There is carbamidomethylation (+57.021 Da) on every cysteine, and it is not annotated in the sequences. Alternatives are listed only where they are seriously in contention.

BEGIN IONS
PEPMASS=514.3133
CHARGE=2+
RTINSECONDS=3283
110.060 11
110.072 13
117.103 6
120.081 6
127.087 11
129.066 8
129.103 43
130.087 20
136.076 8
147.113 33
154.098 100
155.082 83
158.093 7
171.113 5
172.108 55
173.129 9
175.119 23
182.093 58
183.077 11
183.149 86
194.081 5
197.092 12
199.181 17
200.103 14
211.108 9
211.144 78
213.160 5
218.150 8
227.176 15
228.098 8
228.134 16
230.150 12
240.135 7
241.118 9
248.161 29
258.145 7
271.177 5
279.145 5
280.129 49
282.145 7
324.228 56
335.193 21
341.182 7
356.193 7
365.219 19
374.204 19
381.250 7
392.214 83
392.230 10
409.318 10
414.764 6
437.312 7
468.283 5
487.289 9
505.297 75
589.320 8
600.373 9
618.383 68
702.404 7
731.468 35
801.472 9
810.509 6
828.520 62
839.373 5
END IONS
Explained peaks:
129.10  y1-H2O+
130.09  y1-NH3+
147.11  y1+
171.11  internal IG
172.11  a2+
182.09  b2-H2O+
183.08  b2-NH3+
183.15  internal PL-CO
199.18  internal LL-CO
200.10  b2+
211.14  internal PL
227.18  internal LL
230.15  y2-H2O+
240.14  internal IGS-H2O
248.16  y2+
258.15  internal IGS
279.15  b3-H2O+
280.13  b3-NH3+
324.23  internal PLL
335.19  y3+
374.20  y4-H2O+
392.21  y4+
392.23  b4-H2O+
414.76  y8++
437.31  internal PLLI
487.29  y5-H2O+
505.30  y5+
600.37  y6-H2O+
618.38  y6+
731.47  y7+
810.51  y8-H2O+
828.52  y8+
Interpretation: QAPLLIGSTK
P(correct): 99%
Chemical formula: C46H82N12O14
Theoretical neutral mass: 1026.6073 Da
Precursor error: +4.6 ppm
Backbone bonds with an ion: 8 of 9
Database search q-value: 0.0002
Species: Mus musculus
Observed mass: 1026.612 Da
Residues whose order the peaks leave open: Q1-A2

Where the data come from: This sample is of Mus musculus origin. Conditions of this sample: strain: C57BL/6J; material: isolated lung alveolar type 2 cells; genotype: Sftpc I73T knock-in with Emc3 deletion in AT2 cells (I73T/CreERT;Emc3 flox/flox). Enzyme used for proteolysis: trypsin. For these measurements the instrument was Q Exactive HF and fragmentation was done by HCD.